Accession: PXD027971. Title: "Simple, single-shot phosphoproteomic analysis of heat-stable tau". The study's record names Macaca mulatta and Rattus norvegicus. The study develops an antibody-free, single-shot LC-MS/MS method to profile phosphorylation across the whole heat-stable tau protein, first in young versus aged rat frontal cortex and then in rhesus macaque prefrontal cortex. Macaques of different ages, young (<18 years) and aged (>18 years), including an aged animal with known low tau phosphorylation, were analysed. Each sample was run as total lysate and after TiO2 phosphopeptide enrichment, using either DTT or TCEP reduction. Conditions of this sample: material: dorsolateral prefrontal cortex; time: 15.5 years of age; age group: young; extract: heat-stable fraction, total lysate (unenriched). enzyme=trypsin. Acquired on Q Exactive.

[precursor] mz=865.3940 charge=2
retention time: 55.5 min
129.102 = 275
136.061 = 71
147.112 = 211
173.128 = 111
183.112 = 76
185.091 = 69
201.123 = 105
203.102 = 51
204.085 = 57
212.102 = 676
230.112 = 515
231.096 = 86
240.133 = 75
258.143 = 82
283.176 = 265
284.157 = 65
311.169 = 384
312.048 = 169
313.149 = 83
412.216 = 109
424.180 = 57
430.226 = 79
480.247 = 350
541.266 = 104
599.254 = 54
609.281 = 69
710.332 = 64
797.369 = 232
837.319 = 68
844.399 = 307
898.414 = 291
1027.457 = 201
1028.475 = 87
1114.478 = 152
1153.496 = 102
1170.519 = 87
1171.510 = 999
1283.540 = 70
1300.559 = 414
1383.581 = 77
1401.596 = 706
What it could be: {"GATVTEGSETSTEGFQ[+0.9840]K": "very likely, 95%"}
Elemental formula: C71H112N18O32; Theoretical neutral mass: 1728.7690 Da; Measured neutral mass: 1728.773 Da; Order not shown by the fragments: G1-T3, G14-Q16
Labelled peaks: 129.102 -> y1-18, 147.112 -> y1, 173.128 -> internal TV-28, 183.112 -> internal TV-18, 201.123 -> internal TV, 203.102 -> internal TE-28, 212.102 -> b3-18, 230.112 -> b3, 231.096 -> internal TE, 258.143 -> y2-18, 311.169 -> b4-18, 412.216 -> b5-18, 430.226 -> b5, 480.247 -> y4, 541.266 -> b6-18, 609.281 -> y5, 710.332 -> y6, 797.369 -> y7, 898.414 -> y8, 1027.457 -> y9, 1114.478 -> y10, 1153.496 -> y11-18, 1171.510 -> y11, 1283.540 -> y12-17, 1300.559 -> y12, 1383.581 -> y13-18, 1401.596 -> y13